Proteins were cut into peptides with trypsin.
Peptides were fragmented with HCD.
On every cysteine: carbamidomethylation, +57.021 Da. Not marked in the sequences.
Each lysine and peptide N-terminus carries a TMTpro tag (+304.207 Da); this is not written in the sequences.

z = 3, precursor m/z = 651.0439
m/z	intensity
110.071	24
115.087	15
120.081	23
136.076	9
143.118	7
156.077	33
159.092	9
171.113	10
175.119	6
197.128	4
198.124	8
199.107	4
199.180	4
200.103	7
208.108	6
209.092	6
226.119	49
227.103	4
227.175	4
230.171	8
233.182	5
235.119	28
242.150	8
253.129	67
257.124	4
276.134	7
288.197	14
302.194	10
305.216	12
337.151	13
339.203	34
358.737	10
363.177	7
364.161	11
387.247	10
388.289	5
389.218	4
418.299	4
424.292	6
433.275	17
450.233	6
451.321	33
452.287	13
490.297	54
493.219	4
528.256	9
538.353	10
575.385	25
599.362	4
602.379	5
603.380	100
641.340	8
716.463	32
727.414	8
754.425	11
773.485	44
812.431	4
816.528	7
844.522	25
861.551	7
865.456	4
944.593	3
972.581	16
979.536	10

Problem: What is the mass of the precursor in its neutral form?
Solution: 1950.110 Da, the result of (m/z minus 1.00728) times 3.

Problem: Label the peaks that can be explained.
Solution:
156.077,y1 +H
253.129,y2 +P
528.256,y4 +FQ
641.340,y5 +I
754.425,y6 +L
979.536,y8 +PQ
433.275,b1 +Q
490.297,b2 +G
603.380,b3 +I
716.463,b4 +L
773.485,b5 +G
844.522,b6 +A
972.581,b7 +Q
235.119,y2-H2O
363.177,y3-H2O
364.161,y3-NH3
865.456,y7-NH3
575.385,a3
816.528,a6
143.118,int(GI-CO)
171.113,int(GI)
198.124,int(QP-CO)
199.180,int(IL-CO)
200.103,int(AQ)
226.119,int(QP)
227.175,int(IL)
242.150,int(QL)
257.124,int(GAQ)
276.134,int(FQ)
339.203,int(PQL)
389.218,int(IFQ)
452.287,int(PQLI)
727.414,int(PQLIFQ)
110.071,imm H
120.081,imm F
305.216,intact tag

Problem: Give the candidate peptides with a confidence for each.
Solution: QGILGAQPQLIFQPH, very strong, 99%